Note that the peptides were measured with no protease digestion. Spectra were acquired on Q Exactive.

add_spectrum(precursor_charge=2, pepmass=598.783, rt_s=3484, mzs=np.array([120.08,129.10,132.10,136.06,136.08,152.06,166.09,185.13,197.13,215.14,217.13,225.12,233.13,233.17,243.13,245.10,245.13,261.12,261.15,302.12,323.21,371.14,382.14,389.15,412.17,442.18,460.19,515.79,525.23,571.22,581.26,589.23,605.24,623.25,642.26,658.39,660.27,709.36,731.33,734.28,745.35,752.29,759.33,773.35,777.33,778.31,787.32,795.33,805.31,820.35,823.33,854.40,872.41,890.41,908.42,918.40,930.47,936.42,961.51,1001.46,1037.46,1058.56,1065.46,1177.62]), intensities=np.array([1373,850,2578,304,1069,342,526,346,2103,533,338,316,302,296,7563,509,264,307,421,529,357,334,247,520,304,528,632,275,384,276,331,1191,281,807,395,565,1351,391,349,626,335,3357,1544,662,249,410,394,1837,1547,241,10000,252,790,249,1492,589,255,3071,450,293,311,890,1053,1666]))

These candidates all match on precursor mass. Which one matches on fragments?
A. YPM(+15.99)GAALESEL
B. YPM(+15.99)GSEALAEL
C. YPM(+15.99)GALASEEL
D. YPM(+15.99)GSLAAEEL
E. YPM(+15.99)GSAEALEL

E
Matching b and y ions: 5 for A, 6 for B, 5 for C, 5 for D and 8 for E.

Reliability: 98%
Ions assigned:
| m/z | ion |
|---|---|
| 132.10 | y1 |
| 261.15 | y2 |
| 261.12 | b2 |
| 623.25 | b6 |
| 752.29 | b7 |
| 823.33 | b8 |
| 936.42 | b9 |
| 1065.46 | b10 |
| 243.13 | y2-H2O |
| 605.24 | b6-H2O |
| 734.28 | b7-H2O |
| 759.33 | b8-CH4SO |
| 805.31 | b8-H2O |
| 872.41 | b9-CH4SO |
| 918.40 | b9-H2O |
| 1001.46 | b10-CH4SO |
| 233.13 | a2 |
| 795.33 | a8 |
| 908.42 | a9 |
| 1037.46 | a10 |
| 185.13 | int. AL |
| 245.10 | int. PM(+15.99) |
| 302.12 | int. PM(+15.99)G |
| 389.15 | int. PM(+15.99)GS |
| 460.19 | int. PM(+15.99)GSA |
| 589.23 | int. PM(+15.99)GSAE |
| 136.08 | imm. Y |